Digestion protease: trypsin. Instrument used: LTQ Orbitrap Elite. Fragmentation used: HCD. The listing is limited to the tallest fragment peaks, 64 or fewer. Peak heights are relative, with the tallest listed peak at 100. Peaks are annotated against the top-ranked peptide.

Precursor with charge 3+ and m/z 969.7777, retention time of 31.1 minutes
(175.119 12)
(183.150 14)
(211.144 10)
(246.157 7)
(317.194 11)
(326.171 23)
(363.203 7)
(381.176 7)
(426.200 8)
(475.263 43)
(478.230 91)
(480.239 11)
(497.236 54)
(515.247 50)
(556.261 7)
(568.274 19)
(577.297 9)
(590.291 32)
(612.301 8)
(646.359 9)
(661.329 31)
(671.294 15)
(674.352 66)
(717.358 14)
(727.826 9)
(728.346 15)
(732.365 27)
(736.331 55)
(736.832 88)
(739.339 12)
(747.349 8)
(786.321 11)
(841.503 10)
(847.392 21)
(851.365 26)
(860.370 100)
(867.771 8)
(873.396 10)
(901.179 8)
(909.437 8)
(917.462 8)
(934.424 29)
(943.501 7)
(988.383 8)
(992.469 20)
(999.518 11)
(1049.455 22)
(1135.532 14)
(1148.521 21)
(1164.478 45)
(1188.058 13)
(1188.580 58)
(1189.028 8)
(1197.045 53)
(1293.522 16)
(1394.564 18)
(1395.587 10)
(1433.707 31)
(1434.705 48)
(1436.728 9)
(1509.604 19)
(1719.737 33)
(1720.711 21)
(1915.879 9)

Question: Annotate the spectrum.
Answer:
y1 +R	175.119
y2 +A	246.157
y3 +A	317.194
y5 +GT	475.263
y6 +D	590.291
y7 +A	661.329
y8 +A	732.365
y9 +D	847.392
y10 +S	934.424
y11 +D	1049.455
y12 +D	1164.478
y13 +E	1293.522
y14 +T	1394.564
y15 +D	1509.604
y17 +PL	1719.737
y17 2+	860.370
y23 2+	1148.521
y24 2+ +P	1197.045
b6	515.247
b7 +P	612.301
b11	992.469
y17-H2O 2+	851.365
b5-H2O	426.200
b6-H2O	497.236
internal PL-CO	183.150
internal PL	211.144
internal PLD	326.171
internal APPP	363.203
internal PPAD	381.176
internal PPPAD	478.230
internal PLDTE	556.261
internal PPADPV	577.297
internal PLDTED	671.294

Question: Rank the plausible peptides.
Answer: TGSPTAPPPADPVPLDTEDDSDAADGTAAR, 99%

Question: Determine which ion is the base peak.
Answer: The peak at m/z 860.370 comes from y17 2+, that is, the last 17 residues (PLDTEDDSDAADGTAAR), charge 2+.

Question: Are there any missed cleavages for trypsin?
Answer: It has none.

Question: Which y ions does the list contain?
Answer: y1, y2, y3, y5, y6, y7, y8, y9, y10, y11, y12, y13, y14, y15, y17, y23 and y24.

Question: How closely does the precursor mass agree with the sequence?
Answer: The computed m/z is 969.7757; the error is therefore +2.0 ppm.